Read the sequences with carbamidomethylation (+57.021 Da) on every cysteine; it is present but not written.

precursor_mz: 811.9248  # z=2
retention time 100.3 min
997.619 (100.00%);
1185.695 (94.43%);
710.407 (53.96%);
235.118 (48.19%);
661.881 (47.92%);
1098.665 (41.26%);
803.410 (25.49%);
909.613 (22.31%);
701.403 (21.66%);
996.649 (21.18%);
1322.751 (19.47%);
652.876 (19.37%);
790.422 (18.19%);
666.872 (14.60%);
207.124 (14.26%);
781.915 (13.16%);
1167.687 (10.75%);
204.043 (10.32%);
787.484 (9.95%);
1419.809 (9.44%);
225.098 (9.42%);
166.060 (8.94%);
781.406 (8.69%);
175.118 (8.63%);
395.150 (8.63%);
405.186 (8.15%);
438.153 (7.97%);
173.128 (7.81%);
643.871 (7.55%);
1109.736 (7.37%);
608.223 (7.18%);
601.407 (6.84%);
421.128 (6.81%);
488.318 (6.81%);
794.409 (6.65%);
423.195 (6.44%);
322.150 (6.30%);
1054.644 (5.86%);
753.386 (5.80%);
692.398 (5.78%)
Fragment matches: 175.118 y1, 488.318 y4, 601.407 y5, 787.484 y6, 997.619 y8, 1098.665 y9, 1185.695 y10, 1322.751 y11, 661.881 y11++, 1419.809 y12, 710.407 y12++, 204.043 b1, 438.153 b3, 1167.687 y10-H2O, 652.876 y11-H2O++, 701.403 y12-H2O++, 608.223 b5-H2O, 803.410 precursor-NH3++, 207.124 int PH-CO, 225.098 int HS, 235.118 int PH, 322.150 int PHS, 423.195 int PHST
Proposed peptide: [+43.0058]-CPHSTPLWLLLSR (confidence 99%)
PTMs: carbamylation on the N-terminus | Error: -3.0 ppm | Explained intensity: 77% | Bonds covered: 9 of 12 | Protein match: Pre-mRNA-processing factor 6 (PRPF6, O94906) | Position in protein: 739-751 | Residues the ladder does not order: P6-L7, L10-S12

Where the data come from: Derived from Homo sapiens. Conditions of this sample: strain: NB4; material: cells; medium: RPMI-1640; method: label-free nanoLC-MS/MS, Q Exactive, Top10 HCD. The sample was digested using trypsin. Fragmentation technique: HCD.